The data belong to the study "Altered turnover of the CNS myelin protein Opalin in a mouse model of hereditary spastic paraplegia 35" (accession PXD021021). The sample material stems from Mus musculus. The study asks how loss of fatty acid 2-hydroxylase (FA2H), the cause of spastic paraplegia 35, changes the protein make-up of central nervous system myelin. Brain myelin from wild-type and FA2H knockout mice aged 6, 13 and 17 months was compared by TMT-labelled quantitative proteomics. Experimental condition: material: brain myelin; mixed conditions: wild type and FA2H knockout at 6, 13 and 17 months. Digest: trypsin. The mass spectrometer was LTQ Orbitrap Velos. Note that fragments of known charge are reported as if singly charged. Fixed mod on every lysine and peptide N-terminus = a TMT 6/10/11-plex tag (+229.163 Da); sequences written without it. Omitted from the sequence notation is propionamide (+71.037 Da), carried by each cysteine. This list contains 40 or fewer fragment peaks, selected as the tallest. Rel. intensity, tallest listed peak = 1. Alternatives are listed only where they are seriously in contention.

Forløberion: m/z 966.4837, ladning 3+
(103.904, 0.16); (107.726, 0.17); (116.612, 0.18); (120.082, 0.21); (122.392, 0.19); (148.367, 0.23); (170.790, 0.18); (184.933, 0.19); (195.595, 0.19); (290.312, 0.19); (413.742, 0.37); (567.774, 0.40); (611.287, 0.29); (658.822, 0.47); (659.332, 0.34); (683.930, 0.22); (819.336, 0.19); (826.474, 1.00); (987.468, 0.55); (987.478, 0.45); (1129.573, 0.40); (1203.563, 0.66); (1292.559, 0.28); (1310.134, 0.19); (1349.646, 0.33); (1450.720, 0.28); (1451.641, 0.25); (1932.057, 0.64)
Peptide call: HGGEDYVFSLLTGYCEPPTGVSLR
Probability: 0.90
Mods: only the fixed ones
Chemical formula: C127[13C]4H198N31[15N]O40S
Monoisotopic mass: 2896.4268 Da
Precursor mass error: +0.8 ppm
Explained intensity: 53%
Backbone bonds with an ion: 7 of 23
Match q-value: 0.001
From protein: Cytochrome c1, heme protein, mitochondrial (Cyc1, Q9D0M3)
Residues: 205-228
Taxon: Mus musculus
Precursor neutral mass: 2896.429 Da
Annotation: 826.474: y8 | 1203.563: b9-H2O | 658.822: b10-H2O++ | 987.478: b7 | 567.774: b8++ | 1129.573: y10 | 413.742: y8++ | 1349.646: y12 | 611.287: b9++ | 1450.720: y13 | 120.082: Imm-F